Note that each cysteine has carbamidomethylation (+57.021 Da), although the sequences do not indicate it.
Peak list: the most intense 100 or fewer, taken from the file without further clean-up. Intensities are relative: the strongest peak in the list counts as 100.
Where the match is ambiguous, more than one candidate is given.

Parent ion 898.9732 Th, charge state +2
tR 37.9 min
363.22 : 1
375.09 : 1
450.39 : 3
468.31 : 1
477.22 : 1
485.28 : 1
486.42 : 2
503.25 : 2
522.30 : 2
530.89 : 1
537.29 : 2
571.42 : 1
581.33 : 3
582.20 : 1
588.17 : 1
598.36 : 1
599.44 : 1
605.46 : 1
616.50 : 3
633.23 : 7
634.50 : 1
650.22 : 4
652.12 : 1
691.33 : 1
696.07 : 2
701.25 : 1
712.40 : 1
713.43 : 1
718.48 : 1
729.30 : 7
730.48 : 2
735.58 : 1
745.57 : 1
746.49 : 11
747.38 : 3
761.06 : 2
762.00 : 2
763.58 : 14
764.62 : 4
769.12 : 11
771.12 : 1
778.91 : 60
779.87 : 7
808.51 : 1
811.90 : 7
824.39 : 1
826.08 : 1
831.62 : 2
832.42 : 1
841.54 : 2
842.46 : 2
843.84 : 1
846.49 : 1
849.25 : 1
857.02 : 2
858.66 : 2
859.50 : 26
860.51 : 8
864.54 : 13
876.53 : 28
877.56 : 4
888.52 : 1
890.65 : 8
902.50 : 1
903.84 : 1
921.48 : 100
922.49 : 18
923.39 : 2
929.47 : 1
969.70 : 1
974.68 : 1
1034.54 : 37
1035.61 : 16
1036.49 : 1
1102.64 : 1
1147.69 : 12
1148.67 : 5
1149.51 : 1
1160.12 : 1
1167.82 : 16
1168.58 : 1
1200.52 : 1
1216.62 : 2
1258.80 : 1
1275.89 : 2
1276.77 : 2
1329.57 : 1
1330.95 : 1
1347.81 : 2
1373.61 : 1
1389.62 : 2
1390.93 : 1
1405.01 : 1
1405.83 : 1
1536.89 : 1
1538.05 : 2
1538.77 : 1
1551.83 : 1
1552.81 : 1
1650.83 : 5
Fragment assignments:
450.39 → y4
581.33 → y5 +M
921.48 → y8 +PQD
1034.54 → y9 +L
1147.69 → y10 +I
1275.89 → y11 +Q
769.12 → y13^2+ +FN
650.22 → b5
763.58 → b6 +I
876.53 → b7 +L
1650.83 → b14
633.23 → b5-17
746.49 → b6-17
859.50 → b7-17
582.20 → y5 13C
747.38 → b6-17 13C
764.62 → b6 13C
860.51 → b7-17 13C
877.56 → b7 13C
922.49 → y8 13C
1035.61 → y9 13C
1148.67 → y10 13C
1276.77 → y11 13C
ID: FIFNQILPQDMGFVK
Conf.: confident
Molecular formula: C86H129N19O21S | Precursor mass error: -0.7 ppm | Cleavages seen: 8 of 14 | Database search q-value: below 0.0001 | Protein match: DNA-directed RNA polymerase subunit beta' (rpoC, A0ABT5US91) | Residues: 562-576 | Neutral mass: 1795.932 Da | Order taken from the database: F1-I2, F3-N4, P8-D10, G12-V14

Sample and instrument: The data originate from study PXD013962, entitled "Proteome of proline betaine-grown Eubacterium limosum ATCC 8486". This sample is of Eubacterium limosum origin. Digestion: trypsin. Instrument: Orbitrap Fusion. Fragment tolerance: 0.5 m/z.